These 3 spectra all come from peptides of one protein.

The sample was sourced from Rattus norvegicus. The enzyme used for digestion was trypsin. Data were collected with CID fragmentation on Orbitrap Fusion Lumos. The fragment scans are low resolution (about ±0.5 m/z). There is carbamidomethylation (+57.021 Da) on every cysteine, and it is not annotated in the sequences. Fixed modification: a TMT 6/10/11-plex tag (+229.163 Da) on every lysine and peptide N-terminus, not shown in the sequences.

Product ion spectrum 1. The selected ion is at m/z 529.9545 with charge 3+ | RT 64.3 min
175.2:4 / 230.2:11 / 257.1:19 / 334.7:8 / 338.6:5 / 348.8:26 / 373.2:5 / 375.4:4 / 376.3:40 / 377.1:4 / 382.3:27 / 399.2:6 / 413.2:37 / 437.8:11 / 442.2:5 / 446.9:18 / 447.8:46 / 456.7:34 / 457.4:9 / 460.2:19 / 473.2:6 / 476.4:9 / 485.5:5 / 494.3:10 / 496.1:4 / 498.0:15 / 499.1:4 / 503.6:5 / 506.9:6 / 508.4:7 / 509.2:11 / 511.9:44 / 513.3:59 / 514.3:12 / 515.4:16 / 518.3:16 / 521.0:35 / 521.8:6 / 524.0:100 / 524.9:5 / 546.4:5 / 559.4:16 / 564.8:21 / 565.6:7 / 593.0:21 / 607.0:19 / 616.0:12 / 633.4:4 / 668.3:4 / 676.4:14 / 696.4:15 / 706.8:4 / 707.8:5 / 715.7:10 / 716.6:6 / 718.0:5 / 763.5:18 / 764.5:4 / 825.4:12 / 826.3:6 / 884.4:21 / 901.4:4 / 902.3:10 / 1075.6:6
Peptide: TEVHESYHK (almost certain, 99%)
Fragment annotation:
m/z 376.3: y_1
m/z 513.3: y_2
m/z 257.1: y_2++
m/z 676.4: y_3
m/z 763.5: y_4
m/z 382.3: y_4++
m/z 446.9: y_5++
m/z 515.4: y_6++
m/z 564.8: y_7++
m/z 460.2: b_2
m/z 559.4: b_3
m/z 696.4: b_4
m/z 348.8: b_4++
m/z 825.4: b_5
m/z 413.2: b_5++
m/z 456.7: b_6++
m/z 1075.6: b_7
m/z 607.0: b_8++
m/z 437.8: y_5-H2O++
m/z 442.2: b_2-H2O
m/z 447.8: b_6-H2O++
m/z 524.0: p-H2O+++
m/z 377.1: y_1 isotope
m/z 514.3: y_2 isotope
m/z 764.5: y_4 isotope
m/z 826.3: b_5 isotope

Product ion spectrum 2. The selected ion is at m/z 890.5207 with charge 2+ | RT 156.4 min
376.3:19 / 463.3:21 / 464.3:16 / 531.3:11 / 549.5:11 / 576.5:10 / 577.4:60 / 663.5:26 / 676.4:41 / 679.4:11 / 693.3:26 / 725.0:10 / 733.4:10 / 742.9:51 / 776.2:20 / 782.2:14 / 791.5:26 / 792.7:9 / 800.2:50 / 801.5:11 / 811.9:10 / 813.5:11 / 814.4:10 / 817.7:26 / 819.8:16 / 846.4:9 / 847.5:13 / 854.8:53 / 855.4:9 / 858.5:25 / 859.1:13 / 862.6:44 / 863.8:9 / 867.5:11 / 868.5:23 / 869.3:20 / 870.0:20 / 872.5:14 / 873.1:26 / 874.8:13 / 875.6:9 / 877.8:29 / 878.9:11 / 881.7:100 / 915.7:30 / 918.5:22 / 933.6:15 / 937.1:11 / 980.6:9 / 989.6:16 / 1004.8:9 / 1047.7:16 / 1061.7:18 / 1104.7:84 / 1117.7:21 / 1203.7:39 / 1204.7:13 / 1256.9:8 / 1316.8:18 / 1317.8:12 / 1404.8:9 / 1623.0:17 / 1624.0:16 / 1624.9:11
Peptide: SFLVGNAAQSLSK (almost certain, 99%)
Fragment annotation:
m/z 376.3: y_1
m/z 463.3: y_2
m/z 576.5: y_3
m/z 663.5: y_4
m/z 791.5: y_5
m/z 862.6: y_6
m/z 933.6: y_7
m/z 1047.7: y_8
m/z 1104.7: y_9
m/z 1203.7: y_10
m/z 1316.8: y_11
m/z 464.3: b_2
m/z 577.4: b_3
m/z 676.4: b_4
m/z 733.4: b_5
m/z 847.5: b_6
m/z 918.5: b_7
m/z 989.6: b_8
m/z 1117.7: b_9
m/z 1404.8: b_12
m/z 549.5: a_3
m/z 881.7: p-H2O++
m/z 792.7: y_5 isotope
m/z 863.8: y_6 isotope

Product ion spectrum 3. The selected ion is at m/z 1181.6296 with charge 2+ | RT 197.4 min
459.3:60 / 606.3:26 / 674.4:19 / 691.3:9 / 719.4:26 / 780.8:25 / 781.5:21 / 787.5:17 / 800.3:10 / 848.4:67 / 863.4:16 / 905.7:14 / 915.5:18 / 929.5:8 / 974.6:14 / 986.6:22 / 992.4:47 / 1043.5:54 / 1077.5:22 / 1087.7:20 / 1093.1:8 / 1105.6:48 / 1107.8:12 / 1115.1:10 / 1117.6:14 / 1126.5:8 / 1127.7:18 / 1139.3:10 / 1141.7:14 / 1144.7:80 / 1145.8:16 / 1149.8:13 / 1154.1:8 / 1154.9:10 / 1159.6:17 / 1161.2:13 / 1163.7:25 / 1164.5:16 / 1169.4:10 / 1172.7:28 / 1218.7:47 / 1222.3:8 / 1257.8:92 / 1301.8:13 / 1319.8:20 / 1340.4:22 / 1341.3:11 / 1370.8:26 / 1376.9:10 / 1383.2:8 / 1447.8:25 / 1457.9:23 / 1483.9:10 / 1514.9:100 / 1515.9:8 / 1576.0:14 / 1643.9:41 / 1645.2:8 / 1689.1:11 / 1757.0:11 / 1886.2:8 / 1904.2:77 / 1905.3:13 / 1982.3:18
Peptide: GGDFLEGSIITGAQLSQVNAR (almost certain, 99%)
Fragment annotation:
m/z 674.4: y_6
m/z 787.5: y_7
m/z 915.5: y_8
m/z 986.6: y_9
m/z 1043.5: y_10
m/z 1144.7: y_11
m/z 1257.8: y_12
m/z 1370.8: y_13
m/z 1457.9: y_14
m/z 1514.9: y_15
m/z 1643.9: y_16
m/z 1757.0: y_17
m/z 1904.2: y_18
m/z 606.3: b_4
m/z 719.4: b_5
m/z 848.4: b_6
m/z 992.4: b_8
m/z 1105.6: b_9
m/z 1218.7: b_10
m/z 1319.8: b_11
m/z 1376.9: b_12
m/z 1447.8: b_13
m/z 1576.0: b_14
m/z 1689.1: b_15
m/z 1126.5: y_11-H2O
m/z 1127.7: y_11-NH3
m/z 974.6: b_8-H2O
m/z 1087.7: b_9-H2O
m/z 1301.8: b_11-H2O
m/z 459.3: y_4 or b_3
m/z 1172.7: p-H2O++
m/z 1145.8: y_11 isotope
m/z 1515.9: y_15 isotope
m/z 1905.3: y_18 isotope

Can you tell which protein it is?
Peroxisomal acyl-coenzyme A oxidase 1 (Acox1, P07872).

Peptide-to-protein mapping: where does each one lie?
SFLVGNAAQSLSK (283-295), GGDFLEGSIITGAQLSQVNAR (571-591), TEVHESYHK (644-652).

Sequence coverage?
Coverage by residue: 43 of 661 (7%).